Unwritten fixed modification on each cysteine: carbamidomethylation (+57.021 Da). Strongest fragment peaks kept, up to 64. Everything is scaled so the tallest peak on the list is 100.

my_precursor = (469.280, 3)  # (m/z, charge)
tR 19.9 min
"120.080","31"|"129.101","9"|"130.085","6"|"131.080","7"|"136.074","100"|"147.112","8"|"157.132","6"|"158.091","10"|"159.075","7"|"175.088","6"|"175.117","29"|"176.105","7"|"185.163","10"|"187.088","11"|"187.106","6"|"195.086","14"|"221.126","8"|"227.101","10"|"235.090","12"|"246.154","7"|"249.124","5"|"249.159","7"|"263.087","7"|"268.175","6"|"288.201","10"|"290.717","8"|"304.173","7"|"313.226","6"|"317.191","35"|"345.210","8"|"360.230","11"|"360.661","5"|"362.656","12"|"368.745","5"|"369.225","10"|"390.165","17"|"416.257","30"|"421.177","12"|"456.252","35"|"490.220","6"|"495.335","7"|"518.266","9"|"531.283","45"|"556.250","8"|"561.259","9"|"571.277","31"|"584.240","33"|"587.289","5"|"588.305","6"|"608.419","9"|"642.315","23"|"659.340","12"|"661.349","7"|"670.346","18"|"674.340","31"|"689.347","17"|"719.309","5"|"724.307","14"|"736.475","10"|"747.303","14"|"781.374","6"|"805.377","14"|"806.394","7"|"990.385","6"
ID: KRPLLQVDSPPR
Reliability: secure, 99%
Molecular formula: C62H108N20O17
Intensity explained: 21%
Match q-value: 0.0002
Stretches of unproven order: K1-L4
Marked peaks: 456.252: y4, 571.277: y5, 175.117: y1, 670.346: y6, 360.230: b6-17^2+, 158.091: y1-17, 736.475: b6, 369.225: y3, 608.419: b5, 495.335: b4, 781.374: y7-17, 268.175: b2-17, 368.745: b6^2+

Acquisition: Digested with trypsin. Instrument: Orbitrap Exploris 480 (fragmentation by HCD).